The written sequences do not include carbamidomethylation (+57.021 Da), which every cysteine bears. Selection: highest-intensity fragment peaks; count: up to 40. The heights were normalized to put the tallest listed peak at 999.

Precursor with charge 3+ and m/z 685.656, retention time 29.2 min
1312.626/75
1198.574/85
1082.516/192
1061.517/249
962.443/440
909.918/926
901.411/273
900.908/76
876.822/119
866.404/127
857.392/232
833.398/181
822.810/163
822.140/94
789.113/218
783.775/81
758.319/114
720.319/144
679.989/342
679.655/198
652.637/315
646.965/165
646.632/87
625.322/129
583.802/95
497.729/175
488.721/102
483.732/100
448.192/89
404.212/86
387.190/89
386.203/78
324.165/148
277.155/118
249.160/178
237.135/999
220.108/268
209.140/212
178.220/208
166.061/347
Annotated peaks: 404.212 y3 +QEK, 720.319 y6 +SND, 833.398 y7 +L, 962.443 y8 +E, 1061.517 y9 +V, 1198.574 y10 +H, 1312.626 y11 +N, 866.404 y15^2, 909.918 y16^2 +S, 652.637 y17^3 +H, 237.135 b2 +VH, 324.165 b3 +S, 857.392 b8, 497.729 b9^2 +H, 386.203 y3-H2O, 387.190 y3-NH3, 900.908 y16-H2O^2, 901.411 y16-NH3^2, 488.721 b9-H2O^2, 209.140 a2, 679.655 precursor-H2O^3, 679.989 precursor-NH3^3
Peptide call: VHSGSFQNHVELSNDQEK
Match confidence: very high
Formula: C86H131N27O32
Monoisotopic mass: 2053.9453 Da
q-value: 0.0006
Order not fixed by the main ion series: G4-Q7, S13-D15, Q16-K18

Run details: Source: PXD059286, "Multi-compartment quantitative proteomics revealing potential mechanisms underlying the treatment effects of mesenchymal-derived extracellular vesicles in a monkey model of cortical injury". Taxon: Macaca mulatta. Experimental condition: material: depleted plasma; health: cortical injury of primary motor cortex; time: 14 days after injury (before second infusion). Enzyme: trypsin. How were the spectra acquired? On Orbitrap Fusion Lumos, using HCD.